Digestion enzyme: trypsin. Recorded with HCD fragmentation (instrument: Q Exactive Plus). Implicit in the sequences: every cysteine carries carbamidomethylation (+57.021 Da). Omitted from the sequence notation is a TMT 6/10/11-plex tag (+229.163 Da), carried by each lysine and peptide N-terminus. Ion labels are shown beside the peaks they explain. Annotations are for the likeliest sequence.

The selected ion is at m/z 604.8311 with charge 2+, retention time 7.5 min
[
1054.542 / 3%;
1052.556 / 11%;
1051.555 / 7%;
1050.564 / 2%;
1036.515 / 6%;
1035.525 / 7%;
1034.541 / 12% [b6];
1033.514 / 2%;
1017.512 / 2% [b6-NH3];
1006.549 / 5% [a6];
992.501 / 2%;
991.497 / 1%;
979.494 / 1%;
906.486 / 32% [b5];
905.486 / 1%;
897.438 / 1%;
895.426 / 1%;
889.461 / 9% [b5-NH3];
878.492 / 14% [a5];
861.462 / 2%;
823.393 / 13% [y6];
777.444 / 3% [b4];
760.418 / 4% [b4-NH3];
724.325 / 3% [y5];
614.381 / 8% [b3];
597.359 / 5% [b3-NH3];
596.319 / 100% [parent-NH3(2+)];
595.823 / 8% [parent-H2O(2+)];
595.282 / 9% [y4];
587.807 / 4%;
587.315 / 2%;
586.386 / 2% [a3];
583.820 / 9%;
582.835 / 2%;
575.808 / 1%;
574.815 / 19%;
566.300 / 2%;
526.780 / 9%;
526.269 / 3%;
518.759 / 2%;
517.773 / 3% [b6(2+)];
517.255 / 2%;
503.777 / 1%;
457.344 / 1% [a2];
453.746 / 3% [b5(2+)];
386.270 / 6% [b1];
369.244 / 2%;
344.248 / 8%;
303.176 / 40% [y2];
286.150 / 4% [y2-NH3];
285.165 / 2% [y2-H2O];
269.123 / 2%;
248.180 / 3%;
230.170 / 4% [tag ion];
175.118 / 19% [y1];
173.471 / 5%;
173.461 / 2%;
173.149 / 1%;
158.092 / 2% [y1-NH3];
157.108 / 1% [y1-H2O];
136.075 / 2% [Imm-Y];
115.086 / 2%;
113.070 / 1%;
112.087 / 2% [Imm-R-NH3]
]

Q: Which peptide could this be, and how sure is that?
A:
- RVEYEQR	secure

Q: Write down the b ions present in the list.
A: b1, b3, b4, b5 and b6.